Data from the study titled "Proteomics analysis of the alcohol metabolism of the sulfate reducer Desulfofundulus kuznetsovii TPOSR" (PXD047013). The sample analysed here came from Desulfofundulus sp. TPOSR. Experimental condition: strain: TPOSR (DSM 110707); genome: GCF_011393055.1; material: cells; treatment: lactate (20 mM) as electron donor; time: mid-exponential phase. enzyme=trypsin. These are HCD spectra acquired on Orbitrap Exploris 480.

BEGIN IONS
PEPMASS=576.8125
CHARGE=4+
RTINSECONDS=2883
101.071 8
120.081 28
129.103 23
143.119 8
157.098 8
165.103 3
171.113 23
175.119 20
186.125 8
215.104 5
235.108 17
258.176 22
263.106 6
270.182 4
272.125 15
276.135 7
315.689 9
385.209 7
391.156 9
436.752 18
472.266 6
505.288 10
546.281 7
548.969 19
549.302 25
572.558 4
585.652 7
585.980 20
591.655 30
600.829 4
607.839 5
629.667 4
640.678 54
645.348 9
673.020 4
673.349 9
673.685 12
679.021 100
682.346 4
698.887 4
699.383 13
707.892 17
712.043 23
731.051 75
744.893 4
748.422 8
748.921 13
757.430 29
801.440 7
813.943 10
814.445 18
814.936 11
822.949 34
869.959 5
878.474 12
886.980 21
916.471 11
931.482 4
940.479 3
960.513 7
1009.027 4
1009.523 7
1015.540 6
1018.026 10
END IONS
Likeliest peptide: LGVDFQMVTVARDLEDALRR (almost certain, 99%)
Calculated mass: 2303.2056 Da
Precursor error: +6.6 ppm
Matched intensity: 84%
Cleavages seen: 13 of 19
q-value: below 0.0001
Protein match: RsbT co-antagonist protein RsbR (SAMN02745219_01309, A0A1M6EWU7)
Location: 195-214
Measured neutral mass: 2303.221 Da
Residues whose order the peaks leave open: T9-V10, A11-D13, L14-E15, A17-R19
What each peak is: 101.071 immonium Q, 120.081 immonium F, 129.103 internal GV-CO, 143.119 a2, 157.098 internal GV, 171.113 b2, 175.119 y1, 215.104 internal VD, 235.108 internal DF-CO, 258.176 y4 2+, 263.106 internal DF, 270.182 b3, 272.125 internal GVD, 276.135 internal FQ, 315.689 y5 2+, 385.209 b4, 436.752 y7 2+, 472.266 y12 3+, 505.288 y13 3+, 548.969 y14 3+, 549.302 y14 3+ M+1, 572.558 parent-NH3 4+, 591.655 y15 3+, 607.839 y10 2+, 640.678 y16 3+, 679.021 y17 3+, 698.887 y12-H2O 2+, 699.383 y12-NH3 2+, 707.892 y12 2+, 712.043 y18 3+, 731.051 y19 3+, 748.422 y13-H2O 2+, 748.921 y13-NH3 2+, 757.430 y13 2+, 813.943 y14-H2O 2+, 814.445 y14-H2O 2+ M+1, 822.949 y14 2+, 878.474 y15-NH3 2+, 886.980 y15 2+, 960.513 y16 2+, 1009.027 y17-H2O 2+, 1009.523 y17-H2O 2+ M+1, 1018.026 y17 2+
Apparently also in the isolation window: NVGKGGDDTLFALVDGVVSFHR [z=4] - 546.281 y4, 645.348 y5, 801.440 y7, 916.471 y8, 1015.540 y9